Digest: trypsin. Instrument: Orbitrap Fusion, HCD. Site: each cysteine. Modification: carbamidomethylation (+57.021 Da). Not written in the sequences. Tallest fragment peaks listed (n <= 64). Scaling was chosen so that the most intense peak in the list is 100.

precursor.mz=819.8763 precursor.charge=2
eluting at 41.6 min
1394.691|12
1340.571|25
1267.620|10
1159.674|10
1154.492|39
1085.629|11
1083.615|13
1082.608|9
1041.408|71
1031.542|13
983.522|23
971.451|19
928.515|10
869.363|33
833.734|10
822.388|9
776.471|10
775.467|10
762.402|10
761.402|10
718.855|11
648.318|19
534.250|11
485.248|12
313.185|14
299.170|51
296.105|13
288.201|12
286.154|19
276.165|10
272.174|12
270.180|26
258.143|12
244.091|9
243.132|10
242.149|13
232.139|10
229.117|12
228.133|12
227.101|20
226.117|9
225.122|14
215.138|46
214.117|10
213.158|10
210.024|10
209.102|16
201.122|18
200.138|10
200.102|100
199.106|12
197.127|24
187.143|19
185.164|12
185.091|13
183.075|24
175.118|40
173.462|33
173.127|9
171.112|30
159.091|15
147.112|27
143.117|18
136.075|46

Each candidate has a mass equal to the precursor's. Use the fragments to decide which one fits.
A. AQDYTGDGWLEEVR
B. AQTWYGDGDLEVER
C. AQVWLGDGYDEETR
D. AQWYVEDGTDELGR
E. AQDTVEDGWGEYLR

(C)

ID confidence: very strong
Fragment ions:
- 200.102: b2
- 1041.408: y9
- 299.170: b3
- 136.075: Y immonium
- 175.118: y1
- 1154.492: y10
- 869.363: y7
- 1340.571: y11
- 183.075: b2-17
- 159.091: W immonium
- 485.248: b4
- 534.250: y4
- 276.165: y2